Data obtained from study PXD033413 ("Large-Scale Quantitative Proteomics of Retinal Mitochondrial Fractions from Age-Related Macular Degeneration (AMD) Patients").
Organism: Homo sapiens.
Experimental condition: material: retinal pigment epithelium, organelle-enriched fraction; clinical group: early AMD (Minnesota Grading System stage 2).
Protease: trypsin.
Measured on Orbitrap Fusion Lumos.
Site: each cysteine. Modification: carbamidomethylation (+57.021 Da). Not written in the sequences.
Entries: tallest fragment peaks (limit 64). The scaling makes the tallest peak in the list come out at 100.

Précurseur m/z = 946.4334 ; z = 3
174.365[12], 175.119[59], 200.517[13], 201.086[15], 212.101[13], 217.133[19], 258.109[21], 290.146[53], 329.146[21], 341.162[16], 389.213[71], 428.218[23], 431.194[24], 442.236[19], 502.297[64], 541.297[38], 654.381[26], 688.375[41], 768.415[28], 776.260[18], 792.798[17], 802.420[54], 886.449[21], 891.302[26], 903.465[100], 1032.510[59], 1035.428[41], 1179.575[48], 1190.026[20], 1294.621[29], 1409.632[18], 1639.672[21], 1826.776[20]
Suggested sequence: VAEQLINPFGEDDDDFETNWIVDR
Posterior probability: 0.99
Elemental formula: C125H181N31O45
Explained intensity: 80%
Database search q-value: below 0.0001
From protein: Bestrophin-1 (BEST1, O76090)
Location: 290-313
Precursor neutral mass: 2836.278 Da
Residues the ladder does not order: V1-Q4, P8-E11
Matched peaks: 175.119 is y1 | 201.086 is internal AE | 212.101 is internal NP | 258.109 is internal EQ | 290.146 is y2 | 329.146 is internal AEQ | 389.213 is y3 | 428.218 is b4 | 431.194 is internal PFGE | 502.297 is y4 | 541.297 is b5 | 654.381 is b6 | 688.375 is y5 | 768.415 is b7 | 802.420 is y6 | 886.449 is y7-NH3 | 903.465 is y7 | 1032.510 is y8 | 1035.428 is y17^2+ | 1179.575 is y9 | 1409.632 is y11 | 1639.672 is y13